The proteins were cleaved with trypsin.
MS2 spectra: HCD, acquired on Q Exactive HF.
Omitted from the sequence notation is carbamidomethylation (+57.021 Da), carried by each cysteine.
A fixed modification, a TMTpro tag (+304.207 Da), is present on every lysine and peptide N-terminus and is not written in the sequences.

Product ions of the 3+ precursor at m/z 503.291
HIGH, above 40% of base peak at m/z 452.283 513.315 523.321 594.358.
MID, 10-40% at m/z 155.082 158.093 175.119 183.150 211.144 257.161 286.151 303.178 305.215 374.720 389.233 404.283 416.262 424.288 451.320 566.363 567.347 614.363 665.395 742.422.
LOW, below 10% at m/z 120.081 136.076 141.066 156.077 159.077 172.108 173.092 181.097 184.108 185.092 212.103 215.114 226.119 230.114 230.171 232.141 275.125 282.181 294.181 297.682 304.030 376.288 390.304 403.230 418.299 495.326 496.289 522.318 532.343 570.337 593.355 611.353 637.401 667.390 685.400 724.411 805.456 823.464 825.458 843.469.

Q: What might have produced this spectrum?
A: FAAATGATPIAGR, 99%

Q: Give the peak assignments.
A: 175.119 [y1]; 232.141 [y2]; 303.178 [y3]; 416.262 [y4]; 513.315 [y5]; 257.161 [y5 2+]; 614.363 [y6]; 685.400 [y7]; 742.422 [y8]; 843.469 [y9]; 452.283 [b1]; 523.321 [b2]; 594.358 [b3]; 665.395 [b4]; 823.464 [b6]; 158.093 [y1-NH3]; 215.114 [y2-NH3]; 286.151 [y3-NH3]; 496.289 [y5-NH3]; 667.390 [y7-H2O]; 724.411 [y8-H2O]; 825.458 [y9-H2O]; 805.456 [b6-H2O]; 424.288 [a1]; 495.326 [a2]; 566.363 [a3]; 637.401 [a4]; 141.066 [TG-H2O internal]; 155.082 [AT-H2O internal]; 159.077 [TG internal]; 173.092 [AT internal]; 183.150 [PI-CO internal]; 211.144 [PI internal]; 212.103 [ATG-H2O internal]; 230.114 [ATG internal]; 282.181 [PIA internal]; 120.081 [F immonium]; 305.215 [tag ion]

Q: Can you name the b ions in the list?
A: b1, b2, b3, b4 and b6.

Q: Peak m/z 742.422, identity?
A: m/z 742.422 is due to y8, that is, the last 8 residues (GATPIAGR), charge 1+.